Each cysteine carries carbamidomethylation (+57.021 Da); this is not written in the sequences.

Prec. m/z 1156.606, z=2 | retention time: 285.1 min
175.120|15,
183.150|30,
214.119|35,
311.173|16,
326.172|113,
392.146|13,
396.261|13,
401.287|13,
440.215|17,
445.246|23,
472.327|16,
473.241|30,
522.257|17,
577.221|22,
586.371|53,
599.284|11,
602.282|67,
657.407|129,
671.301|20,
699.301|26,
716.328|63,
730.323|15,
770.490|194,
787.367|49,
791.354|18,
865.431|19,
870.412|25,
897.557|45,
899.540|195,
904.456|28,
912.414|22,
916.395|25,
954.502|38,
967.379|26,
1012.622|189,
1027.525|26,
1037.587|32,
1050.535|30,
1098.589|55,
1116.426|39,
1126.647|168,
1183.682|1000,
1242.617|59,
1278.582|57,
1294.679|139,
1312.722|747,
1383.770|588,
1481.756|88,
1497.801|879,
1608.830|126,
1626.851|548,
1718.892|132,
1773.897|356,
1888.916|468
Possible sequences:
- VNPIDFENAEGNLELANALLR, probability 0.99
PTMs: none | Monoisotopic mass: 2311.1808 Da | Intensity explained: 85% | Precursor neutral mass: 2311.197 Da | Order not shown by the fragments: V1-N2
Fragment matches:
175.120,y1
214.119,b2
311.173,b3
326.172,int(PID)
392.146,int(DFE)
401.287,y3
440.215,int(NPID)
472.327,y4
473.241,int(PIDF)
522.257,b5-NH3
586.371,y5
602.282,int(PIDFE)
657.407,y6
716.328,int(PIDFEN)
770.490,y7
899.540,y8
912.414,b8-NH3
1012.622,y9
1126.647,y10
1183.682,y11
1312.722,y12
1383.770,y13
1497.801,y14
1608.830,y15-H2O
1626.851,y15
1773.897,y16
1888.916,y17

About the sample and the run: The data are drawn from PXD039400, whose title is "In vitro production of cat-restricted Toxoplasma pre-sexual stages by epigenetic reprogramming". The study covers Homo sapiens and Toxoplasma gondii RH. Infected human fibroblasts were lysed in cell lysis buffer. Proteins were stacked on a NuPAGE gel and digested in-gel with trypsin. NanoLC-MS/MS used a 200 cm µPAC column, a 360-min gradient and a Q Exactive HF. Experimental condition: strain: RH AP2XII-1 mAID / AP2XI-2 mAID; material: infected human foreskin fibroblast cells; genotype: AP2XII-1 and AP2XI-2 conditional double knockdown (auxin-inducible degron); treatment: indole-3-acetic acid (AP2 depletion); time: 48 h; medium: DMEM with 10% fetal bovine serum. Protease used: trypsin. These spectra were measured on Q Exactive HF.